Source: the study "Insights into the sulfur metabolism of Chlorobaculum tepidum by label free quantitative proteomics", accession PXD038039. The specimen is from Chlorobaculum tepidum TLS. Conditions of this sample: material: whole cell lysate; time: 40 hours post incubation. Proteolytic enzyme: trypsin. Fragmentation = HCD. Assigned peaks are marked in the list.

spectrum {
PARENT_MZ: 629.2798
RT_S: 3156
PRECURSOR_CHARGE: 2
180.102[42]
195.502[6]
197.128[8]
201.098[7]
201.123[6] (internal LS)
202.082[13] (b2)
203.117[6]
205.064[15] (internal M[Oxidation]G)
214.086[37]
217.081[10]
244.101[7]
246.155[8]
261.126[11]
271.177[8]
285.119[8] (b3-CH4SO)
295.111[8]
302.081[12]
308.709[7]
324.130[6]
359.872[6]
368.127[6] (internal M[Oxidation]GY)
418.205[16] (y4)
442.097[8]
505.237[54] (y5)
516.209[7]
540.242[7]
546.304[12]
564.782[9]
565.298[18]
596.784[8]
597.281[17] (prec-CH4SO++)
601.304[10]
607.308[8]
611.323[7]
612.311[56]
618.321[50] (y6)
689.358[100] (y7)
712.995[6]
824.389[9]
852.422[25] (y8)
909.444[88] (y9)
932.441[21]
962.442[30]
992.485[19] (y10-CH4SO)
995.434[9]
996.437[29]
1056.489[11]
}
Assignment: NSM[Oxidation]GYALSGGER (confidence 0.99)
Mods: oxidation on M3 | Calculated monoisotopic mass: 1256.5456 Da | Mass error: -0.4 ppm | Bond coverage: 7 of 11 | Source protein: ABC transporter, ATP-binding protein (CT1901, Q8KB88) | Location: 135-146 | Protein's organism: Chlorobaculum tepidum | Neutral mass: 1256.545 Da